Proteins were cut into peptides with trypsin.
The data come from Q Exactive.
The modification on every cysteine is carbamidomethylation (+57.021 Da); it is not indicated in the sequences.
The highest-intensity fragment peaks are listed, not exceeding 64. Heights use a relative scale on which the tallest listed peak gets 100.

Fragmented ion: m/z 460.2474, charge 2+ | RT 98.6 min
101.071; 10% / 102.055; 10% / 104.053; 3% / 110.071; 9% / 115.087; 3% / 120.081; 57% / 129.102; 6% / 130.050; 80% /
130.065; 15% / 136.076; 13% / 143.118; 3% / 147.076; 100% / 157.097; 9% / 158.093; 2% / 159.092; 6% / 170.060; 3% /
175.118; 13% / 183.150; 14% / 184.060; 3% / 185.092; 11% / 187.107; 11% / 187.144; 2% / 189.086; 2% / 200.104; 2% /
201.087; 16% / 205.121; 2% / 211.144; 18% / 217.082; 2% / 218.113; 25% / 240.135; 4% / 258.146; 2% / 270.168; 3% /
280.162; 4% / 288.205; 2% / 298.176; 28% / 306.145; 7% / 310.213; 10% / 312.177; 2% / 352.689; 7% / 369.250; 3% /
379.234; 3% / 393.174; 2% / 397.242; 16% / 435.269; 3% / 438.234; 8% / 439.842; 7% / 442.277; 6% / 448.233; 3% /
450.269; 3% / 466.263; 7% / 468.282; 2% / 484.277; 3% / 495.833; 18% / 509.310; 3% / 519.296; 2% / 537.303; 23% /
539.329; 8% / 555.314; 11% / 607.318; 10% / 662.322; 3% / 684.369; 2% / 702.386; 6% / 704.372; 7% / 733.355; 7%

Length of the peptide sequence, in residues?
Number of residues: 9.

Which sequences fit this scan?
* SPIVSAFAQ | 99%

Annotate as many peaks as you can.
Q immonium (101.071), F immonium (120.081), y1-NH3+ (130.050), y1+ (147.076), a2+ (157.097), int(PI-CO) (183.150), b2+ (185.092), int(VS) (187.107), y2-H2O+ (200.104), y2-NH3+ (201.087), int(PI) (211.144), y2+ (218.113), int(VSA-H2O) (240.135), int(VSA) (258.146), b3-H2O+ (280.162), b3+ (298.176), int(SAF) (306.145), int(PIV) (310.213), a4+ (369.250), b4-H2O+ (379.234), b4+ (397.242), b5-H2O+ (466.263), int(PIVSA) (468.282), b5+ (484.277), b6-H2O+ (537.303), b6+ (555.314), b7-H2O+ (684.369), b7+ (702.386)